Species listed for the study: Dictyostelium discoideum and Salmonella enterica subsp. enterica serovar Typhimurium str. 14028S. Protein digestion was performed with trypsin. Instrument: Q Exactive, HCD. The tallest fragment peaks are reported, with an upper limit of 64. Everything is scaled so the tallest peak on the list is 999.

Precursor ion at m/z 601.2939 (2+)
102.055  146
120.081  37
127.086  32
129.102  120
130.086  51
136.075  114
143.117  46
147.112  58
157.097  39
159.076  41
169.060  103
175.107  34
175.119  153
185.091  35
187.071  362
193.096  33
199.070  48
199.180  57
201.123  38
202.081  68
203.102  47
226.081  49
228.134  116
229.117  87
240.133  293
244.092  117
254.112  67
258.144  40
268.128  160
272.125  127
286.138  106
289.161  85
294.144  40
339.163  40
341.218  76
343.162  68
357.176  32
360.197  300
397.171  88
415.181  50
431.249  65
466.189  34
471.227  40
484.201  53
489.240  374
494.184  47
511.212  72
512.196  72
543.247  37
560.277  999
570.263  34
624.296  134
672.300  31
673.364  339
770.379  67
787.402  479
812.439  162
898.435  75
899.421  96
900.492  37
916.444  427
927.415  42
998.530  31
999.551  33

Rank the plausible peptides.
EGVENLAEANR
Probability correct: 99%

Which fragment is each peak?
560.277 -> y5 | 787.402 -> y7 | 916.444 -> y8 | 489.240 -> y4 | 187.071 -> b2 | 673.364 -> y6 | 360.197 -> y3 | 268.128 -> b3-H2O | 175.119 -> y1 | 102.055 -> a1 | 624.296 -> b6-H2O | 272.125 -> y5-NH3++ | 129.102 -> internal GV-CO | 244.092 -> internal EN | 228.134 -> internal NL | 286.138 -> b3 | 169.060 -> b2-H2O | 899.421 -> y8-NH3 | 397.171 -> b4-H2O | 229.117 -> internal VE | 289.161 -> y2 | 898.435 -> y8-H2O | 511.212 -> b5-H2O | 512.196 -> b5-NH3 | 343.162 -> internal VEN | 770.379 -> y7-NH3 | 415.181 -> b4 | 226.081 -> internal EN-H2O | 159.076 -> a2 | 258.144 -> a3 | 339.163 -> internal ENL-H2O | 471.227 -> y4-H2O | 157.097 -> internal GV | 201.123 -> internal VE-CO | 543.247 -> y5-NH3 | 357.176 -> internal ENL

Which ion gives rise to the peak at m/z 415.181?
m/z 415.181 is b4: the first 4 residues (EGVE), charge 1+.

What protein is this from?
t-SNARE family protein (syn1A, Q54HM5, Dictyostelium discoideum), residues 289 to 299.

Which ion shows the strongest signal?
Assignment for m/z 560.277: y5, i.e. the last 5 residues (AEANR), charge 1+.